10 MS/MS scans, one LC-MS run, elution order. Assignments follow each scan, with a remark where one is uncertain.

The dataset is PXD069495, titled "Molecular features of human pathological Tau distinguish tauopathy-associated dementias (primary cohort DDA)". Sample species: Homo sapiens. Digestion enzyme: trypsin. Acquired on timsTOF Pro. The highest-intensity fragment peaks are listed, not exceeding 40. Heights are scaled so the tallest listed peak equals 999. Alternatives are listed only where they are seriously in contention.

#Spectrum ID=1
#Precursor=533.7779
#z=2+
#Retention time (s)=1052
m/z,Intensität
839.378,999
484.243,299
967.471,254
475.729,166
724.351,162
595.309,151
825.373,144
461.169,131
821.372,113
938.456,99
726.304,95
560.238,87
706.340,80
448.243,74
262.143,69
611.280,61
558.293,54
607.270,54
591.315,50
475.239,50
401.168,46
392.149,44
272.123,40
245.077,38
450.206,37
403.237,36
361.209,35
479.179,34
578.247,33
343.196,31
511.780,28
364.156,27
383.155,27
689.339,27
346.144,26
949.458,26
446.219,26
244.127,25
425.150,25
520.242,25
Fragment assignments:
mz,ion
262.143,y2
361.209,y3
448.243,y4
595.309,y5
724.351,y6
839.378,y7
967.471,y8
484.243,y8^2
343.196,b3
706.340,b6
244.127,y2-H2O
821.372,y7-H2O
949.458,y8-H2O
475.239,y8-H2O^2
475.729,y8-NH3^2
245.077,int DE
392.149,int DEF
479.179,int DEFS
520.242,int KDEF
Plausible peptides:
1. VKDEFSVDK (0.99)
Cleavages seen: 7 of 8
Organism: Homo sapiens
Order taken from the database: D8-K9
Likely also present: KLVDYDSAR [z=2] - y5 611.280, y6 726.304, y7 825.373, y8 938.456

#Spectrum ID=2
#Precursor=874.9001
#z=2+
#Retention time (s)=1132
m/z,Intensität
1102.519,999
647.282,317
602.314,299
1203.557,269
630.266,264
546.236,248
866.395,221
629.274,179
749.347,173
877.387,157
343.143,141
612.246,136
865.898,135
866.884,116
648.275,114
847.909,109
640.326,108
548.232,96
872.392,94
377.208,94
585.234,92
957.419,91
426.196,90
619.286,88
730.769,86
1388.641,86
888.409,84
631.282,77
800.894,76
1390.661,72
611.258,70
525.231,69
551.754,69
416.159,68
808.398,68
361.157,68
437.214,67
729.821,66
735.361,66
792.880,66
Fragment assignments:
mz,ion
377.208,y3
602.314,y5
749.347,y6
1102.519,y9
551.754,y9^2
1203.557,y10
1388.641,y12
361.157,b3
546.236,b5
647.282,b6
872.392,b8
735.361,y13-H2O^2
343.143,b3-H2O
629.274,b6-H2O
630.266,b6-NH3
619.286,a6
865.898,prec-H2O^2
866.395,prec-NH3^2
Plausible peptides:
1. C(pam)SVNATPQQM(ox)PQTEK (0.99)
Cleavages seen: 7 of 14
Organism: Homo sapiens
Order taken from the database: C1-V3, N4-A5, P7-Q8, P11-Q12, T13-K15

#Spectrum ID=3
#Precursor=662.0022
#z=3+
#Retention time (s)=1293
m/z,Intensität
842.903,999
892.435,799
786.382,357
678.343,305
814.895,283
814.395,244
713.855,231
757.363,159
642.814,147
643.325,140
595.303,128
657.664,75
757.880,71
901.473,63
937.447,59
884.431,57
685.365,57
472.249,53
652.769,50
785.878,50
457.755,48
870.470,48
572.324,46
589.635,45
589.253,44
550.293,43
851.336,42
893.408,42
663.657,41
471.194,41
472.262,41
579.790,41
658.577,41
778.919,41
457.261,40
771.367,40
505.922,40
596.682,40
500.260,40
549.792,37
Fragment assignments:
mz,ion
685.365,y6
549.792,y10^2
642.814,y12^2
678.343,y13^2
713.855,y14^2
757.363,y15^2
785.878,y16^2
814.395,y17^2
842.903,y18^2
892.435,y19^2
550.293,y10^2 iso1
814.895,y17^2 iso1
Plausible peptides:
1. TVVGGGSAAGEGEARPSTPQR (0.99)
Cleavages seen: 10 of 20
Organism: Homo sapiens
Order taken from the database: T1-V2, G10-E11, G12-R15, P16-R21

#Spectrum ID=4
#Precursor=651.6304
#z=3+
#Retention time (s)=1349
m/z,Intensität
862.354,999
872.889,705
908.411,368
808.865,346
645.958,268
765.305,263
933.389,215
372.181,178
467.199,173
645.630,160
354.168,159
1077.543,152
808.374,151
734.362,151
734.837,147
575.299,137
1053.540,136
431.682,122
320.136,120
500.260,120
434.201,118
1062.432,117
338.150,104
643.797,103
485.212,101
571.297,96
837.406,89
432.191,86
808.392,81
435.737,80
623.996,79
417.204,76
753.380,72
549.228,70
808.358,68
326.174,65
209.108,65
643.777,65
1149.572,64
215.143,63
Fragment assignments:
mz,ion
734.837,y12^2
808.374,y13^2
872.889,y14^2
908.411,y15^2
338.150,b3
485.212,b4
500.260,y4-NH3
571.297,y5-NH3
734.362,y6-NH3
320.136,b3-H2O
467.199,b4-H2O
645.630,prec-H2O^3
645.958,prec-NH3^3
Plausible peptides:
1. HAEFESQC(pam)AQYAADRR (0.90)
Cleavages seen: 4 of 15
Organism: Homo sapiens
Order taken from the database: E5-R16

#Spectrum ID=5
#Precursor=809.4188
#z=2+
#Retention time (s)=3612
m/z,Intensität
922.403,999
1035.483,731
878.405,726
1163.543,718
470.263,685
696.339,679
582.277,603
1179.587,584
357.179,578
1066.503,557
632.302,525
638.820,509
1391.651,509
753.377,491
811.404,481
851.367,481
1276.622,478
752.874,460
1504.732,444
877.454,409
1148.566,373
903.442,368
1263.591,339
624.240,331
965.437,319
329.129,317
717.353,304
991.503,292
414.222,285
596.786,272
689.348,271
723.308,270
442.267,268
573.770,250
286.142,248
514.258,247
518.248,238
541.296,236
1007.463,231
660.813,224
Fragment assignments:
mz,ion
1035.483,y8
518.248,y8^2
1148.566,y9
1504.732,y12
752.874,y12^2
357.179,b3
470.263,b4
442.267,a4
753.377,y12^2 iso1
Plausible peptides:
1. INELIQGNMQRC(pam)K (0.90)
Cleavages seen: 4 of 12
Organism: Homo sapiens
Order taken from the database: N2-E3, Q6-K13

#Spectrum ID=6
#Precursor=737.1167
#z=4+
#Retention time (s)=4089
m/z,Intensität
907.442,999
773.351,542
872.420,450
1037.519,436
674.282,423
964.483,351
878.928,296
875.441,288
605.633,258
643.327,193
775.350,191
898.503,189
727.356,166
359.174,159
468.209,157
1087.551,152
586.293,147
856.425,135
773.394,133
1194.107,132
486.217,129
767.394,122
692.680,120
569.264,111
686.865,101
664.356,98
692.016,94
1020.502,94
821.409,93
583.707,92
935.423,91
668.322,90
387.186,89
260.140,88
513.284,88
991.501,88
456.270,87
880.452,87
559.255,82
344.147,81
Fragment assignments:
mz,ion
878.928,y16^2
586.293,y16^3
907.442,y17^2
1037.519,y19^2
692.016,y19^3
1194.107,y22^2
359.174,b3
559.255,b5
674.282,b6
773.351,b7
872.420,b8
875.441,y17-CH4SO^2
260.140,a2
344.147,int EDV
Plausible peptides:
1. C(pam)LAAEDVVFIGPDTHAIQAM(ox)GDKIESK (0.90)
Cleavages seen: 7 of 26
Organism: Homo sapiens
Order taken from the database: C1-A3, A4-E5, F9-I10, P12-K27

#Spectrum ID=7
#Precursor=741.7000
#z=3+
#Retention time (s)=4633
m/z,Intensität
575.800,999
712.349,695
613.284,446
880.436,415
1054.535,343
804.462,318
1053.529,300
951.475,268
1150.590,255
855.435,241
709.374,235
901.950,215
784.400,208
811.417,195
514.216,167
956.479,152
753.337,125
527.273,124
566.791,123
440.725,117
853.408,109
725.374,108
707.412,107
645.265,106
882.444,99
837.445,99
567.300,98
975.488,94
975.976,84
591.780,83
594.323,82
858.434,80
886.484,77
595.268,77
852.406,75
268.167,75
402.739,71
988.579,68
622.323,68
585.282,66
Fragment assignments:
mz,ion
594.323,y5
707.412,y6
804.462,y7
402.739,y7^2
988.579,y9
858.434,y15^2
901.950,y16^2
975.488,y17^2
Plausible peptides:
1. GDTFSC(pam)MVGHEALPLAFTQK (0.90)
Cleavages seen: 7 of 19
Organism: Homo sapiens
Order taken from the database: G1-T3, C6-E11, A12-L13, A16-K20

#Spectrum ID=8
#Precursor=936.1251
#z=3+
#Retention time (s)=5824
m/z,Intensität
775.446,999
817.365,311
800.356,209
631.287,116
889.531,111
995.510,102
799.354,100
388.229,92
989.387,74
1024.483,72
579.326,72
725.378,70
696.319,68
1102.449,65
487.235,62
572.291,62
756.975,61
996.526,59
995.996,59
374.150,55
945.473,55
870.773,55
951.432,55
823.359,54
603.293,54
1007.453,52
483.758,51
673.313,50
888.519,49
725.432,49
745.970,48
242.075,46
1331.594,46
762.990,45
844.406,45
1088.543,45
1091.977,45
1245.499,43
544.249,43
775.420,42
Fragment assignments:
mz,ion
579.326,y4
775.446,y6
388.229,y6^2
888.519,y7
995.510,y17^2
1088.543,y18^2
374.150,b3
487.235,b4
544.249,b5
631.287,b6
817.365,b7
1245.499,b11
799.354,b7-H2O
603.293,a6
Plausible peptides:
1. AC(pam)QLGSWPTDDLTGC(pam)DLIPVQYLR (0.90)
Cleavages seen: 9 of 23
Organism: Homo sapiens
Order taken from the database: A1-Q3, P8-D11, L12-L17, P19-V20, Q21-R24

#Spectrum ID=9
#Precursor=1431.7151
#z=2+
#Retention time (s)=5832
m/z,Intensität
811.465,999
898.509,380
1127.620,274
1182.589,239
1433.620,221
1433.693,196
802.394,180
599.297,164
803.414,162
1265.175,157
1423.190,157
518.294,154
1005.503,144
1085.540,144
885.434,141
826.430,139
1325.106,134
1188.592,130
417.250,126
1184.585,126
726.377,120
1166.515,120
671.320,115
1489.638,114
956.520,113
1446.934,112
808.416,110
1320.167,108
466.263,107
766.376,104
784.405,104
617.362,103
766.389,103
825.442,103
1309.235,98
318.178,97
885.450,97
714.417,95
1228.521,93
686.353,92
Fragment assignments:
mz,ion
318.178,y3
417.250,y4
518.294,y5
617.362,y6
714.417,y7
811.465,y8
898.509,y9
1188.592,y23^2
802.394,b7
885.434,b8-H2O
1085.540,b10-H2O
1423.190,prec-NH3^2
Plausible peptides:
1. EPLFESVTSLDSFGNLEVSPPVTVNGK (0.90)
Cleavages seen: 9 of 26
Organism: Homo sapiens
Order taken from the database: E1-F4, E5-V7, T8-V18, N25-K27

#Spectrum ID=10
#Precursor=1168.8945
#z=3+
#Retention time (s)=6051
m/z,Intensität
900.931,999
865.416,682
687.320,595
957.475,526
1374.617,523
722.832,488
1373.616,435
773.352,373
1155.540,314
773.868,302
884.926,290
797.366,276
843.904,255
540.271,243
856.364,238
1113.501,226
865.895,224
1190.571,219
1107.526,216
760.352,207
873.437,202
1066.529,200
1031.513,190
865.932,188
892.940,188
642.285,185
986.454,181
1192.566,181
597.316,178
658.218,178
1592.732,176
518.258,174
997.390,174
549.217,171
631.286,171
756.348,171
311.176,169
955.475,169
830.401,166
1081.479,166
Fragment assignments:
mz,ion
856.364,y7
1113.501,y10
1373.616,y12
687.320,y12^2
722.832,y13^2
873.437,b9
1190.571,b12
843.904,y15-H2O^2
518.258,int PYGTV
1374.617,y12 iso1
Plausible peptides:
1. IFVGNVDGADTTPEELAALFAPYGTVM(ox)SC(pam)AVMK (0.40)
2. IFVGNVDGADTTPEELAALFAPYGTVMSC(pam)AVM(ox)K (0.15)